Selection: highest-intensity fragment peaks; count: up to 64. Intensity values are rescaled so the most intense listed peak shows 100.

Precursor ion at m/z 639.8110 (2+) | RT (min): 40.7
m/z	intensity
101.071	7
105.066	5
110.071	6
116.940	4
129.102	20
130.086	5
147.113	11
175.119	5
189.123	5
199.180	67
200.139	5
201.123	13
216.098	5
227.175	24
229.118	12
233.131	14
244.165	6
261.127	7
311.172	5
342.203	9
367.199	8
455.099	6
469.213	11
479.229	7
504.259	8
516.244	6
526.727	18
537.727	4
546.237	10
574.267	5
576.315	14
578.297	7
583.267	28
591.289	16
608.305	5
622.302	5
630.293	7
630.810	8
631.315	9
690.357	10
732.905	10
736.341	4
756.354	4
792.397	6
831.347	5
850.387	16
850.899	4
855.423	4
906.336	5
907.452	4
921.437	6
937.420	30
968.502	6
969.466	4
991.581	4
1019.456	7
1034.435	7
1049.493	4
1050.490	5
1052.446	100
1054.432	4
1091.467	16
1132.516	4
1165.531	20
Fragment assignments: [(147.113, "y1+ +K"), (367.199, "y3+ +GY"), (504.259, "y4+ +H"), (591.289, "y5+ +S"), (690.357, "y6+ +V"), (850.387, "y7+ +C(cam)"), (937.420, "y8+ +S"), (469.213, "y8++"), (1052.446, "y9+ +D"), (526.727, "y9++"), (1165.531, "y10+ +L"), (583.267, "y10++"), (227.175, "b2+ +IL"), (342.203, "b3+ +D"), (1132.516, "b10+"), (129.102, "y1-H2O+"), (130.086, "y1-NH3+"), (574.267, "y5-NH3+"), (1034.435, "y9-H2O+"), (199.180, "a2+"), (630.810, "parent-H2O++"), (201.123, "int(LD-CO)"), (229.118, "int(LD)"), (110.071, "H immonium"), (631.315, "parent-H2O++ iso1")]
Call: ILDSC(cam)VSHGYK
Confidence: 99%
Molecular formula: C55H87N15O18S
Monoisotopic mass: 1277.6074 Da
Matched intensity: 66%
Bonds covered: 9 of 10
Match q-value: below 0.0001
Protein match: Uncharacterized protein (DWW25_09770, A0A412VYB7)
Location: 15-25
Residues the ladder does not order: G9-Y10

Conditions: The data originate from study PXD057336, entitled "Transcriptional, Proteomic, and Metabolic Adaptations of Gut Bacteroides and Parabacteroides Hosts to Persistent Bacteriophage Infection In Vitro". Digestion: trypsin. Data were collected with HCD fragmentation on Orbitrap Exploris 480.